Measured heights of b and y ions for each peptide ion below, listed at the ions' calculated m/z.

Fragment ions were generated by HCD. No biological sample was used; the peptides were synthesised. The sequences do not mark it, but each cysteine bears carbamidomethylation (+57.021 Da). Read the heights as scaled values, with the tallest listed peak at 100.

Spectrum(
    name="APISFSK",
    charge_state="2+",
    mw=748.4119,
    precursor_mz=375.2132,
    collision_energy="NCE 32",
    ms2={147.113: (20, "y1"), 169.097: (23, "b2"), 234.145: (55, "y2"), 282.181: (1, "b3"), 339.695: (64, "y6²⁺"), 381.213: (24, "y3"), 468.245: (100, "y4"), 581.329: (74, "y5"), 678.382: (18, "y6")}
)

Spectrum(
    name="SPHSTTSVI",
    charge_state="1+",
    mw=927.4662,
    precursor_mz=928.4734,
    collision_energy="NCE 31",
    ms2={322.151: (74, "b3"), 409.183: (47, "b4"), 510.231: (23, "b5"), 611.278: (15, "b6"), 698.310: (17, "b7"), 744.389: (100, "y7"), 797.379: (31, "b8")}
)

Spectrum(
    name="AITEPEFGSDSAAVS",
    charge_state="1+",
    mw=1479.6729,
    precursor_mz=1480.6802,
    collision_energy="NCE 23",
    ms2={415.219: (2, "b4"), 641.314: (3, "b6"), 693.305: (5, "y8"), 788.383: (18, "b7"), 840.373: (16, "y9"), 845.404: (10, "b8"), 932.436: (11, "b9"), 969.416: (1, "y10"), 1047.463: (18, "b10"), 1066.469: (85, "y11"), 1134.495: (15, "b11"), 1195.511: (9, "y12"), 1205.532: (36, "b12"), 1276.569: (56, "b13"), 1296.559: (12, "y13"), 1375.638: (100, "b14")}
)

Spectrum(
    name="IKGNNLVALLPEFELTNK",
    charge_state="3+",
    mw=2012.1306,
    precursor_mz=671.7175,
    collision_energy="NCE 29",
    ms2={147.113: (1, "y1"), 242.186: (1, "b2"), 261.156: (3, "y2"), 320.692: (2, "b6²⁺"), 362.203: (5, "y3"), 370.227: (3, "b7²⁺"), 376.203: (1, "y6²⁺"), 405.745: (8, "b8²⁺"), 413.251: (1, "b4"), 462.287: (5, "b9²⁺"), 475.287: (6, "y4"), 489.251: (64, "y8²⁺"), 518.829: (1, "b10²⁺"), 527.294: (3, "b5"), 545.793: (5, "y9²⁺"), 604.330: (4, "y5"), 640.378: (7, "b6"), 705.411: (1, "b13²⁺"), 739.446: (6, "b7"), 751.398: (16, "y6"), 810.483: (34, "b8"), 880.441: (8, "y7"), 923.567: (49, "b9"), 977.494: (100, "y8"), 1036.651: (17, "b10"), 1090.578: (6, "y9"), 1203.662: (2, "y10"), 1262.747: (1, "b12"), 1274.699: (3, "y11"), 1373.767: (1, "y12")}
)

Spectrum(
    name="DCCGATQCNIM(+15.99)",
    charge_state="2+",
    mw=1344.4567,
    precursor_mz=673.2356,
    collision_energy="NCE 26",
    ms2={166.053: (100, "y1"), 276.065: (15, "b2"), 279.137: (38, "y2"), 393.180: (8, "y3"), 553.211: (22, "y4"), 564.154: (27, "b5"), 665.202: (14, "b6"), 782.317: (22, "y6"), 793.260: (11, "b7"), 1067.334: (16, "b9"), 1070.406: (9, "y9"), 1180.418: (31, "b10")}
)

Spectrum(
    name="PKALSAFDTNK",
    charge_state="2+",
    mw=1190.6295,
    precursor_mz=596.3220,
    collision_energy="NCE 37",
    ms2={147.113: (29, "y1"), 226.155: (100, "b2"), 261.156: (42, "y2"), 297.192: (68, "b3"), 362.203: (70, "y3"), 410.276: (13, "b4"), 415.724: (2, "b8²⁺"), 477.230: (42, "y4"), 497.308: (7, "b5"), 547.796: (18, "y10²⁺"), 568.345: (8, "b6"), 624.299: (42, "y5"), 695.336: (29, "y6"), 715.414: (7, "b7"), 782.368: (65, "y7"), 830.441: (9, "b8"), 895.452: (46, "y8"), 966.489: (92, "y9"), 1045.531: (4, "b10"), 1094.584: (15, "y10")}
)

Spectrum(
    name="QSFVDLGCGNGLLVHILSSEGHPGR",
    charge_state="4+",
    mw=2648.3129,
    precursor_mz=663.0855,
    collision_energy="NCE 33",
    ms2={175.119: (33, "y1"), 216.098: (31, "b2"), 329.193: (77, "y3"), 363.166: (26, "b3"), 397.207: (7, "y11³⁺"), 462.235: (9, "b4"), 467.925: (9, "y13³⁺"), 470.236: (22, "y9²⁺"), 523.274: (23, "y5"), 526.778: (15, "y10²⁺"), 577.262: (14, "b5"), 595.307: (58, "y11²⁺"), 634.992: (14, "y18³⁺"), 644.841: (24, "y12²⁺"), 653.999: (28, "y19³⁺"), 701.383: (44, "y13²⁺"), 739.348: (11, "y7"), 747.367: (18, "b7"), 757.926: (15, "y14²⁺"), 786.436: (40, "y15²⁺"), 826.380: (47, "y8"), 843.458: (22, "y16²⁺"), 871.968: (100, "y17²⁺"), 939.464: (52, "y9"), 951.984: (25, "y18²⁺"), 980.495: (50, "y19²⁺"), 999.509: (26, "b19²⁺"), 1052.548: (24, "y10"), 1094.550: (15, "y21²⁺"), 1189.607: (23, "y11")}
)